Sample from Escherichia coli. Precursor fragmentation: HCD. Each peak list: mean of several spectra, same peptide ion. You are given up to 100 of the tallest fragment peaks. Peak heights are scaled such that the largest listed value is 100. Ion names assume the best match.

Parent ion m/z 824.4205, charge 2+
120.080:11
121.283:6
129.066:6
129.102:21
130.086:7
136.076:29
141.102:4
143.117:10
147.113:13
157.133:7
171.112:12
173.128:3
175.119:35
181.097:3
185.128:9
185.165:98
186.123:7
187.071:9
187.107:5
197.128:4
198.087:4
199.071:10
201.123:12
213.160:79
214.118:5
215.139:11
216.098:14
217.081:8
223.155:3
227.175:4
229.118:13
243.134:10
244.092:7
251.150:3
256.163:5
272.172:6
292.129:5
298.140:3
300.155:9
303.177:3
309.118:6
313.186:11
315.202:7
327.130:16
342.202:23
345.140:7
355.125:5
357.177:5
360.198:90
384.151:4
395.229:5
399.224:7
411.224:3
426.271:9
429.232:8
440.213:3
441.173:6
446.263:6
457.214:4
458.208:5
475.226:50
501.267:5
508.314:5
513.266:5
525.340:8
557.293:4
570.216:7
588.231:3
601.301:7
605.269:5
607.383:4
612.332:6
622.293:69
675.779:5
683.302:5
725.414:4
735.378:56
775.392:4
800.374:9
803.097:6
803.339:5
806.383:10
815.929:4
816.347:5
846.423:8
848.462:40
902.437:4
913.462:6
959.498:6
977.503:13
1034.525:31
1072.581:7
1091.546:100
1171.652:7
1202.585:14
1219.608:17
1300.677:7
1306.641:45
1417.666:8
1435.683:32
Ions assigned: y1 +R = 175.119 | y2 +Q = 303.177 | y3 +G = 360.198 | y4 +N[Deamidated] = 475.226 | y5 +F = 622.293 | y6 +I = 735.378 | y7 +I = 848.462 | y8 +E = 977.503 | y9 +G = 1034.525 | y10 +G = 1091.546 | y11 +Q = 1219.608 | y12 +S = 1306.641 | y13 +E = 1435.683 | b2 +LV = 213.160 | b3 +E = 342.202 | b4 +S = 429.232 | b5 +Q = 557.293 | b8 +GGE = 800.374 | b9 +I = 913.462 | y4-H2O = 457.214 | y5-NH3 = 605.269 | y8-H2O = 959.498 | y11-NH3 = 1202.585 | y11-H2O^2 = 601.301 | y13-H2O = 1417.666 | b4-H2O = 411.224 | a2 = 185.165 | internal GE = 187.071 | internal SQ-H2O = 198.087 | internal ES-H2O = 199.071 | internal VE-CO = 201.123 | internal EI-CO = 215.139 | internal SQ = 216.098 | internal ES = 217.081 | internal II = 227.175 | internal VE = 229.118 | internal EI = 243.134 | internal GGE = 244.092 | internal GEI = 300.155 | internal ESQ-H2O = 327.130 | internal ESQ = 345.140 | internal GGEI = 357.177 | imm F = 120.080
Shortlist: {"LVESQGGEIIFN[Deamidated]GQR": 0.99}
PTMs: deamidation on N12 | Monoisotopic mass: 1646.8264 Da | Backbone bonds with an ion: 13 of 14